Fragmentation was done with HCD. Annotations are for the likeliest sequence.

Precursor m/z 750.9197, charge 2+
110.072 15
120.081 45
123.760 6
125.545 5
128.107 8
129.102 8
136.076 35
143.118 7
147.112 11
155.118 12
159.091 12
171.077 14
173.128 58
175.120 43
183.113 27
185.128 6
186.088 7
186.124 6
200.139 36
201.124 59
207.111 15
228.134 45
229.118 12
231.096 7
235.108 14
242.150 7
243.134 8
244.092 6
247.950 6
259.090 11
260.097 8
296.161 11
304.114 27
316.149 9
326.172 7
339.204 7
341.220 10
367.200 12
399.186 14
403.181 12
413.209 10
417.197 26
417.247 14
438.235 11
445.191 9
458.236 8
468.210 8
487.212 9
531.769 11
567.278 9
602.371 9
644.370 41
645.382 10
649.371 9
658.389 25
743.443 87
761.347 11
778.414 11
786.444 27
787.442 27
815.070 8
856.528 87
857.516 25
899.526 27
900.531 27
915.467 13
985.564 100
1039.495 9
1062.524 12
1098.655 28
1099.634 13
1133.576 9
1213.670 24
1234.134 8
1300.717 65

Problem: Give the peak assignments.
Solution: 175.120: y1 +R; 417.247: y3 +LE; 644.370: y5 +NI; 743.443: y6 +V; 856.528: y7 +I; 985.564: y8 +E; 1098.655: y9 +L; 1213.670: y10 +D; 1300.717: y11 +S; 201.124: b2 +VT; 403.181: b4 +SD; 183.113: b2-H2O; 173.128: a2; 200.139: int(NI-CO); 228.134: int(NI); 229.118: int(DL); 243.134: int(LE); 304.114: int(TSD); 316.149: int(SDL); 341.220: int(NIL); 417.197: int(TSDL); 445.191: int(SDLE)

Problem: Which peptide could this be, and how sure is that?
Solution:
1) VTSDLEIVNILER [confident]

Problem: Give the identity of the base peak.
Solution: The ion y8 gives the peak at m/z 985.564; it corresponds to the last 8 residues (EIVNILER), charge 1+.